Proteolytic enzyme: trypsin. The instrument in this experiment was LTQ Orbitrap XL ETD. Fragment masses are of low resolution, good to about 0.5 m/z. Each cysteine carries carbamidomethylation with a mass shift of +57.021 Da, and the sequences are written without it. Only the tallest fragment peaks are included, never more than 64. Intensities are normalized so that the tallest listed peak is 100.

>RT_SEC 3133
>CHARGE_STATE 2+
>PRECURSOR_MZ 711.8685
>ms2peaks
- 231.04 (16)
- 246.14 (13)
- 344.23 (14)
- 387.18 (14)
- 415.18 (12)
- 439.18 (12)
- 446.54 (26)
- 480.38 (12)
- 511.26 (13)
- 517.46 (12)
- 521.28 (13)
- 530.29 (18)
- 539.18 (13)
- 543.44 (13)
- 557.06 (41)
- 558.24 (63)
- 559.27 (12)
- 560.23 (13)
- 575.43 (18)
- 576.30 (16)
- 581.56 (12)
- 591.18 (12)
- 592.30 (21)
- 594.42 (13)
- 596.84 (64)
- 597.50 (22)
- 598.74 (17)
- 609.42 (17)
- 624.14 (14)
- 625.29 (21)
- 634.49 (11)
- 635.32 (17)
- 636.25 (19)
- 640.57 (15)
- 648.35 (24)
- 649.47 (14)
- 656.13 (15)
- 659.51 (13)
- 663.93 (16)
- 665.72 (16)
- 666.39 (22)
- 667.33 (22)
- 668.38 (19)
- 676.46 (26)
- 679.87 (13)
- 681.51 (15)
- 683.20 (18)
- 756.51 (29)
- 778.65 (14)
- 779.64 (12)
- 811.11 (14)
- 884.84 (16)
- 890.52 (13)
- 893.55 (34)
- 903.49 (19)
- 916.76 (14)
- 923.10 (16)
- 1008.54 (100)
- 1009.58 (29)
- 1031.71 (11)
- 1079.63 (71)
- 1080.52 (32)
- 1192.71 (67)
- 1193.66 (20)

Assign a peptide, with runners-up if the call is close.
MVLADDNFATVVK
P(correct): 99%
Other possibilities: n/a

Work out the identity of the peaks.
231.04 b2
246.14 y2
344.23 b3
415.18 b4
517.46 y5
530.29 b5
596.84 y11^2+
778.65 y7
893.55 y8
1008.54 y9
1009.58 y9 M+1
1079.63 y10
1080.52 y10 M+1
1192.71 y11
1193.66 y11 M+1

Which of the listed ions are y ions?
y2, y5, y7, y8, y9, y10 and y11.

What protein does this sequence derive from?
Calcium-transporting ATPase (TCDM_06126, V5BLM1), residues 727 to 739.

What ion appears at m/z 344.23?
m/z 344.23: b3, the first 3 residues (MVL), charge 1+.

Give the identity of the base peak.
The m/z 1008.54 peak is y9, meaning the last 9 residues (DDNFATVVK), charge 1+.